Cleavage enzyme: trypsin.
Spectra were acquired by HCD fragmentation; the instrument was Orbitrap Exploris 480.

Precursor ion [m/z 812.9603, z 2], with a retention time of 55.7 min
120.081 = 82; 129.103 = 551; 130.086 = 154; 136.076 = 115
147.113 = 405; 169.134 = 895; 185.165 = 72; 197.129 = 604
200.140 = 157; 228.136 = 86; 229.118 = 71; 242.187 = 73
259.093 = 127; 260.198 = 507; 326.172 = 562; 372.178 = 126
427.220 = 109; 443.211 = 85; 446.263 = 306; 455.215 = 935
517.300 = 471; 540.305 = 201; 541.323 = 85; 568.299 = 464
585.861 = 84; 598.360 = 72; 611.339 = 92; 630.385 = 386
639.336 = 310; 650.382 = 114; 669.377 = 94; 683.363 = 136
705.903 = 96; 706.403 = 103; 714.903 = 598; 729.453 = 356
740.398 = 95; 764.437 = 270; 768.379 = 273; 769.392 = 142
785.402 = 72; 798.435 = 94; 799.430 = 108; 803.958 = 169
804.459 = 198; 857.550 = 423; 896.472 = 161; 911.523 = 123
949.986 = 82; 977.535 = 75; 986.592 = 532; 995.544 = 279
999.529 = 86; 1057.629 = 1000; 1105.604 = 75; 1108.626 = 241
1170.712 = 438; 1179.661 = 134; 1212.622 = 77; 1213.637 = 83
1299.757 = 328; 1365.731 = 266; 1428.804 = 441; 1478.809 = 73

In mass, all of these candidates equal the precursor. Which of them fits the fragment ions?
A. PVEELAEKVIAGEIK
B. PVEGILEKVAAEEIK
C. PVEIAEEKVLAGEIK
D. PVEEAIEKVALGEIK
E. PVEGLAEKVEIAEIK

A = PVEELAEKVIAGEIK.

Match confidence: very high, 99%
Annotated peaks:
| m/z | ion |
|---|---|
| 129.10 | y1-H2O |
| 130.09 | y1-NH3 |
| 147.11 | y1 |
| 169.13 | a2 |
| 197.13 | b2 |
| 229.12 | int VE |
| 242.19 | y2-H2O |
| 259.09 | int EE |
| 260.20 | y2 |
| 326.17 | b3 |
| 372.18 | int EEL |
| 427.22 | a4 |
| 446.26 | y4 |
| 455.22 | b4 |
| 517.30 | y5 |
| 540.31 | a5 |
| 568.30 | b5 |
| 585.86 | y11 2+ |
| 611.34 | a6 |
| 630.39 | y6 |
| 639.34 | b6 |
| 650.38 | y12 2+ |
| 683.36 | b13 2+ |
| 705.90 | y13-H2O 2+ |
| 706.40 | y13-H2O 2+ isotope |
| 714.90 | y13 2+ |
| 729.45 | y7 |
| 764.44 | y14 2+ |
| 768.38 | b7 |
| 803.96 | parent-H2O 2+ |
| 804.46 | parent-H2O 2+ isotope |
| 857.55 | y8 |
| 896.47 | b8 |
| 977.54 | b9-H2O |
| 986.59 | y9 |
| 995.54 | b9 |
| 1057.63 | y10 |
| 1108.63 | b10 |
| 1170.71 | y11 |
| 1179.66 | b11 |
| 1299.76 | y12 |
| 1365.73 | b13 |
| 1428.80 | y13 |
| 1478.81 | b14 |